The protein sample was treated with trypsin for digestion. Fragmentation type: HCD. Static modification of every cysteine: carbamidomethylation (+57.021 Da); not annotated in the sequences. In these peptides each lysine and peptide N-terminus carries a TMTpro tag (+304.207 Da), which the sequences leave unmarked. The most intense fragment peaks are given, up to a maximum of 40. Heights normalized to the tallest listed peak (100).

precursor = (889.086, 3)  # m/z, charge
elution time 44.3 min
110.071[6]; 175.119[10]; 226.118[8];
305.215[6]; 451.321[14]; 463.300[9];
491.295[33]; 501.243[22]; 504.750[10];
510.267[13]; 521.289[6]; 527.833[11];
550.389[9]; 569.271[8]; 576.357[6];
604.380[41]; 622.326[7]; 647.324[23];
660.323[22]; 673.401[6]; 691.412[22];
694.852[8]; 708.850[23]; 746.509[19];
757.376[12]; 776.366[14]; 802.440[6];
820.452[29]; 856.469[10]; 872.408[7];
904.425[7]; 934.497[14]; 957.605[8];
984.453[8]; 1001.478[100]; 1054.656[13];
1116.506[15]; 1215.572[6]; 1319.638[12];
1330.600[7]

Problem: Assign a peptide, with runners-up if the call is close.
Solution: WISENQDSADVDPQEHSFTR
Confidence: 0.99

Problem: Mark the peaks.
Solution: 1001.48 [y8], 604.38 [b2], 491.30 [b1], 820.45 [b4], 647.32 [y5], 501.24 [y8 2+], 691.41 [b3], 1116.51 [y9], 934.50 [b5], 776.37 [y6], 510.27 [y4], 175.12 [y1], 463.30 [a1], 226.12 [int(PQ)], 984.45 [y8-NH3], 1330.60 [y11], 904.43 [y7], 673.40 [b3-H2O], 802.44 [b4-H2O], 1215.57 [y10], 305.22 [intact tag], 110.07 [H immonium]

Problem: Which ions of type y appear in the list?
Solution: y1, y4, y5, y6, y7, y8, y9, y10 and y11.

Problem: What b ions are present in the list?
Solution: b1, b2, b3, b4 and b5.

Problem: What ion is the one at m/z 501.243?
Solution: At m/z 501.243: y8 2+, corresponding to the last 8 residues (PQEHSFTR), charge 2+.